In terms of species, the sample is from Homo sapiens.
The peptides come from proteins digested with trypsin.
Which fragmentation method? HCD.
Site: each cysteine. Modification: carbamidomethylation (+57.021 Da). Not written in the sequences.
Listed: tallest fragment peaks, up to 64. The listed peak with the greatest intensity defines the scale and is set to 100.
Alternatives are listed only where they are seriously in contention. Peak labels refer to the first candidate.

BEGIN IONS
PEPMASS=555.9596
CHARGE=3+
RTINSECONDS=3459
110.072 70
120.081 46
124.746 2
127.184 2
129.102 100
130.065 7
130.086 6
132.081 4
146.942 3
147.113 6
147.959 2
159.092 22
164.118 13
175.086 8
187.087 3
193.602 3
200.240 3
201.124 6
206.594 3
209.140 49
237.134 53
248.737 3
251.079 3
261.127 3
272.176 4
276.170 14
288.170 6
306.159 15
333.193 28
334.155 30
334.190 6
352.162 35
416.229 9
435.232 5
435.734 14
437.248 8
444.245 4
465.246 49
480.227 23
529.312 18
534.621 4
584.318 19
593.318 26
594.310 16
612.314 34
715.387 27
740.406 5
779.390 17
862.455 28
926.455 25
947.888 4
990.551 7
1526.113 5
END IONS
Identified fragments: 110.072: immonium H, 120.081: immonium F, 129.102: y1-H2O, 130.086: y1-NH3, 147.113: y1, 159.092: immonium W, 209.140: a2, 237.134: b2, 261.127: internal-LM[Oxidation], 276.170: internal-FK, 333.193: y2, 334.155: b3-H2O, 352.162: b3, 416.229: y3-CH4SO, 435.232: b7-H2O(2+), 435.734: b7-NH3(2+), 437.248: a4, 444.245: b7(2+), 465.246: b4, 480.227: y3, 529.312: y4-CH4SO, 584.318: a5, 593.318: y4, 594.310: b5-H2O, 612.314: b5, 740.406: b6, 779.390: y5, 862.455: y6-CH4SO, 926.455: y6, 990.551: y7-CH4SO
Peptide call: HVDIFKFWLM[Oxidation]WK
P(correct): 99%
Explained intensity: 85%
Backbone bonds with an ion: 10 of 11
From protein: Glutamate decarboxylase 1 (GAD1, Q99259)
Taxon: Homo sapiens
Measured neutral mass: 1664.857 Da
Order not shown by the fragments: H1-V2